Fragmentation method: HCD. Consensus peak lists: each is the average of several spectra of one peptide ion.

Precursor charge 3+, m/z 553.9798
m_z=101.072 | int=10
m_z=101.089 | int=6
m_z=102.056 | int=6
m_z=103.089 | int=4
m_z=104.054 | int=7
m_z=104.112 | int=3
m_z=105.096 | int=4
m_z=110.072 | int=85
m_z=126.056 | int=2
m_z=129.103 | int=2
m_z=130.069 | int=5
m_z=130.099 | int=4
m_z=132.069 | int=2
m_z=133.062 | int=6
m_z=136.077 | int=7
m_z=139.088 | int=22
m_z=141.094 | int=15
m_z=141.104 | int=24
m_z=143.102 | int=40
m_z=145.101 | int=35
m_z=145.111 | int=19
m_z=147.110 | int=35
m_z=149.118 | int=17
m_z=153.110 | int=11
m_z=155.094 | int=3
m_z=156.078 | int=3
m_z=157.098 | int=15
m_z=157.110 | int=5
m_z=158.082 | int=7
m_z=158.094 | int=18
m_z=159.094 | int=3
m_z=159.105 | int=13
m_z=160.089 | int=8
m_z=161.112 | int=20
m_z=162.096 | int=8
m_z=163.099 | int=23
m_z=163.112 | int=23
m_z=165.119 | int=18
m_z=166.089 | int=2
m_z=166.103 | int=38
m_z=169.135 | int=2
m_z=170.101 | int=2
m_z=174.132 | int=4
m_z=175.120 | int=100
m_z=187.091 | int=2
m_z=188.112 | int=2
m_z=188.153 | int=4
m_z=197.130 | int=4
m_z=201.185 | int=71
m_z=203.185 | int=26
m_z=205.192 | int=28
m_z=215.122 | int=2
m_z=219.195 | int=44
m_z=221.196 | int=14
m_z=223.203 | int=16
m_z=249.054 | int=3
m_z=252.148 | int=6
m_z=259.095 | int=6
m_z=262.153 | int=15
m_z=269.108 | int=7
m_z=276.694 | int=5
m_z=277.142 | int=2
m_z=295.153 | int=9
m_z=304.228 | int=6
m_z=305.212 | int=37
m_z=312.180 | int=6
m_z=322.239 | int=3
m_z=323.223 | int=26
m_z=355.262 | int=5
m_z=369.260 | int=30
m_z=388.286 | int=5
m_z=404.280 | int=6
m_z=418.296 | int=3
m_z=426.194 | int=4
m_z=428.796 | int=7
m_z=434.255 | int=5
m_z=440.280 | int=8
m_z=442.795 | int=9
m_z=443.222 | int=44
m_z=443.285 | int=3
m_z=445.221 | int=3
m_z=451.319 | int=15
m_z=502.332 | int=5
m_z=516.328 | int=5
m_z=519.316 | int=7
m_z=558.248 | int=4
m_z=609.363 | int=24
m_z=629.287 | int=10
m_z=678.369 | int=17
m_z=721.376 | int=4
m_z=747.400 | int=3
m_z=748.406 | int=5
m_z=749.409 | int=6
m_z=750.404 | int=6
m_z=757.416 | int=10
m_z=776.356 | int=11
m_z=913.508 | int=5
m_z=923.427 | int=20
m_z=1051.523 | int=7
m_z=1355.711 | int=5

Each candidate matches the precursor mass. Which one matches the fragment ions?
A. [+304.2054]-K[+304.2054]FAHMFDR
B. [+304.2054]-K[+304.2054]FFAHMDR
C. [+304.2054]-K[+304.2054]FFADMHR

Best fit: C
Count of matched b and y ions: 5 for A, 8 for B and 11 for C.

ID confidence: 0.99
Fragment matches: 104.054: imm M, 110.072: imm H, 157.110: y1-H2O, 158.094: y1-NH3, 159.094: y1-NH3 iso1, 175.120: y1, 295.153: y2-NH3, 305.212: tag ion, 312.180: y2, 369.260: b1^2, 426.194: y3-NH3, 442.795: b2^2, 443.222: y3, 516.328: b3^2, 558.248: y4, 609.363: b5^2, 629.287: y5, 776.356: y6, 923.427: y7